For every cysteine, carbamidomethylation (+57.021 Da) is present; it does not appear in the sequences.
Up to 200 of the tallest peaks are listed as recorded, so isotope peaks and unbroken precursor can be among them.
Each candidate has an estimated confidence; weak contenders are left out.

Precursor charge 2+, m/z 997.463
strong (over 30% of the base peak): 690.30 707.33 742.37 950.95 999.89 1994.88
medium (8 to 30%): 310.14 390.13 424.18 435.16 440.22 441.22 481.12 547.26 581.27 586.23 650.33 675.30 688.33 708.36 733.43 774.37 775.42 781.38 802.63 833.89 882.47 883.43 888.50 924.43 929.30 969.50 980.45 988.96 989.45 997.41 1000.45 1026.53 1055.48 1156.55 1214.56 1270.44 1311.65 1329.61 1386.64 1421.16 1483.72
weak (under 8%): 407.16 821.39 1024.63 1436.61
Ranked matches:
* APSPSQVNTGFSNPVSNYQ - 0.90
Mods: none; Chemical formula: C86H128N24O31; Calculated monoisotopic mass: 1992.9177 Da; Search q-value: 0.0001; Species: Caulobacter vibrioides; Precursor neutral mass: 1992.911 Da; Residues whose order the peaks leave open: A1-S5, Q6-N8, T9-G10, F11-S12, P14-V15, Y18-Q19
Assignments:
  310.14 y2
  407.16 y3-NH3
  424.18 y3
  440.22 b5
  690.30 y6-NH3
  707.33 y6
  781.38 b8
  821.39 y7
  988.96 p-NH3²⁺
  989.45 p-NH3²⁺+i
  1055.48 y9
  1483.72 b15

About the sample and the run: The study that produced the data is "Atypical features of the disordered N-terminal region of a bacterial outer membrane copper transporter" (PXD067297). The sample comes from Caulobacter vibrioides NA1000. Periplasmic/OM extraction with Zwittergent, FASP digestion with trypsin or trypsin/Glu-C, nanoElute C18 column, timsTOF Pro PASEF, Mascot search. Sample details: strain: NA1000; medium: PYE. The enzyme used for digestion was trypsin. The instrument in this experiment was timsTOF Pro.